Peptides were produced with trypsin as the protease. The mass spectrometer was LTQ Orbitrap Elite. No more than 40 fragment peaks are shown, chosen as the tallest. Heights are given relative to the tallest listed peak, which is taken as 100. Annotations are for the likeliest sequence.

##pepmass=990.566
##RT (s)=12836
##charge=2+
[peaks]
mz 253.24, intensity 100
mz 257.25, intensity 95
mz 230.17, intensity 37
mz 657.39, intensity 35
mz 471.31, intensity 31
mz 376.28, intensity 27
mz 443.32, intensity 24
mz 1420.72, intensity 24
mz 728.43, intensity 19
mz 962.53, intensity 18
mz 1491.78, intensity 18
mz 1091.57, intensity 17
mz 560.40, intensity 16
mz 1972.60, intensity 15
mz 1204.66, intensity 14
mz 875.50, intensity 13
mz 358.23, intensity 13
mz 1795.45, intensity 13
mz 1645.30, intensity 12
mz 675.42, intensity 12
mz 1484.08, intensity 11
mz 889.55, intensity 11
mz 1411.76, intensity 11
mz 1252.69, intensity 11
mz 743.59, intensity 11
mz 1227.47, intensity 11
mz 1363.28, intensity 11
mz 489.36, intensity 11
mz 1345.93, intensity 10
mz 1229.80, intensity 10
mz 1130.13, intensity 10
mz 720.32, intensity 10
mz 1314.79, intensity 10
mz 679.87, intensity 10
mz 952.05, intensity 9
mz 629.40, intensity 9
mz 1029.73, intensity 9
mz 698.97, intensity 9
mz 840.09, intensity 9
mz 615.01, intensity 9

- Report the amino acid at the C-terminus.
  Lysine, K.

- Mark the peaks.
  tag ion: 230.17
b2: 358.23
y1: 376.28
a3: 443.32
b3: 471.31
y2: 489.36
y3: 560.40
a4: 629.40
b4: 657.39
y4: 675.42
b5: 728.43
b6: 875.50
y6: 889.55
b7: 962.53
b8: 1091.57
b9: 1204.66
y9: 1252.69
b11: 1420.72
b12: 1491.78

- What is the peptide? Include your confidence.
  [TMT6plex]-AGLWAFSEITDAIK[TMT6plex]
Probability: 0.99